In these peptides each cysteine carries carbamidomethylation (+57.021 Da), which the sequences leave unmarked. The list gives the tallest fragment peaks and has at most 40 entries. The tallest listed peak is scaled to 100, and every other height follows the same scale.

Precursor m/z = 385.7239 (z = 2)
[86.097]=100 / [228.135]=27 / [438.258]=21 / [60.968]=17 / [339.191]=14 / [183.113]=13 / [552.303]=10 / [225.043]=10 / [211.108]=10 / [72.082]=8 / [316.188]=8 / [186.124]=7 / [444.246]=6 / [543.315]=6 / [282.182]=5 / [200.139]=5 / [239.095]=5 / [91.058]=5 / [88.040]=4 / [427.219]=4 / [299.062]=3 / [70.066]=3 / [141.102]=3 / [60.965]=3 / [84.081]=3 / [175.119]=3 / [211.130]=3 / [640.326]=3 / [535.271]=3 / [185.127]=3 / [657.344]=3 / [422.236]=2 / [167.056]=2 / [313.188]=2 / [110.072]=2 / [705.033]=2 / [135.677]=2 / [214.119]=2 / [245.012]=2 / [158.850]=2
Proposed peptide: LNVEKAP, 0.90
Mods: none | Molecular formula: C34H59N9O11 | Monoisotopic mass: 769.4334 Da | Intensity explained: 55% | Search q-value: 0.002 | Observed mass: 769.433 Da | Cleavage: one end was not made by the enzyme
Peak assignments:
[86.097]=100 = immonium L/I / [228.135]=27 = b2 / [438.258]=21 = ? / [60.968]=17 = ? / [339.191]=14 = ? / [183.113]=13 = ? / [552.303]=10 = ? / [225.043]=10 = ? / [211.108]=10 = b2-NH3 / [72.082]=8 = immonium V / [316.188]=8 = ? / [186.124]=7 = int(NV-CO) / [444.246]=6 = y4 / [543.315]=6 = y5 / [282.182]=5 = ? / [200.139]=5 = a2 / [239.095]=5 = ? / [91.058]=5 = ? / [88.040]=4 = ? / [427.219]=4 = y4-NH3 / [299.062]=3 = ? / [70.066]=3 = immonium P / [141.102]=3 = ? / [60.965]=3 = ? / [84.081]=3 = immonium K-NH3 / [175.119]=3 = ? / [211.130]=3 = ? / [640.326]=3 = y6-NH3 / [535.271]=3 = ? / [185.127]=3 = ? / [657.344]=3 = y6 / [422.236]=2 = ? / [167.056]=2 = ? / [313.188]=2 = ? / [110.072]=2 = ? / [705.033]=2 = ? / [135.677]=2 = ? / [214.119]=2 = int(NV) / [245.012]=2 = ? / [158.850]=2 = ?

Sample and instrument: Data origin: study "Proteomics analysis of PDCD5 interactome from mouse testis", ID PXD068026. Material from Mus musculus was analysed. Sample conditions: material: testis; genotype: wild type; extract: PDCD5 immunoprecipitate. Cleaved with trypsin. Analysis was carried out on Q Exactive Plus. Peaks come from MaxQuant's processed lists, in which most multiply charged fragments are given as 1+.